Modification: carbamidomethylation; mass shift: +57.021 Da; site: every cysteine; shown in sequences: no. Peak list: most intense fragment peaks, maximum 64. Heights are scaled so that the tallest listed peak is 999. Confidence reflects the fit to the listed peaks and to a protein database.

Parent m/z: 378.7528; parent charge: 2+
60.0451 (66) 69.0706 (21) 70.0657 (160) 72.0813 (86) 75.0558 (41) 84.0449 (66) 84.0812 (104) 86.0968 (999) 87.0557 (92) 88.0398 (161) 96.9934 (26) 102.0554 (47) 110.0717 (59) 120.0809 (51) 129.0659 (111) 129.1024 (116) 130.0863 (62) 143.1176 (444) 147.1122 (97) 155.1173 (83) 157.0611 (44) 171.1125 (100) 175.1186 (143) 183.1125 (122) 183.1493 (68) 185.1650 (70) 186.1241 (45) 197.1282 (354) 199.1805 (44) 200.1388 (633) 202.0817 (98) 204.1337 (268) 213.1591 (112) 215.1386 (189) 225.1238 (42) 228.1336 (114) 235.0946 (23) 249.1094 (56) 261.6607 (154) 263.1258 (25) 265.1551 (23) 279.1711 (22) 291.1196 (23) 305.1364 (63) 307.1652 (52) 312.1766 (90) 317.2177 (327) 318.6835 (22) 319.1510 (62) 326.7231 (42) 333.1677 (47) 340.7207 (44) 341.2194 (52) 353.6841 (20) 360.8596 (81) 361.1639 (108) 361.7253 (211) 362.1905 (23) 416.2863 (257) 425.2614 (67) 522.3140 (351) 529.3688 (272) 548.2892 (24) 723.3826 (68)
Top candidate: NLLVLGK
Estimated probability: 99%
Modified residues: none; Formula: C35H65N9O9; Calculated mass: 755.4905 Da; Precursor error: +0.7 ppm; Backbone bonds with an ion: 5 of 6; Observed mass: 755.491 Da
Annotated peaks:
- 147.1122: y1
- 204.1337: y2
- 317.2177: y3
- 416.2863: y4
- 529.3688: y5
- 228.1336: b2
- 341.2194: b3
- 129.1024: y1-H2O
- 130.0863: y1-NH3
- 186.1241: y2-H2O
- 87.0557: a1
- 200.1388: a2
- 143.1176: internal-LG-CO
- 171.1125: internal-LG
- 185.1650: internal-LV-CO
- 213.1591: internal-LV
- 72.0813: V immonium
- 84.0812: K-NH3 immonium
- 86.0968: L/I immonium

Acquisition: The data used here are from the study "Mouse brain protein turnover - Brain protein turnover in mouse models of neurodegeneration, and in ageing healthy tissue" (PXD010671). Species sampled: Mus musculus. Recorded for this sample: medium: heavy lysine (13C6-lysine) diet. Enzyme: trypsin. Precursors were fragmented using HCD; instrument: Q Exactive.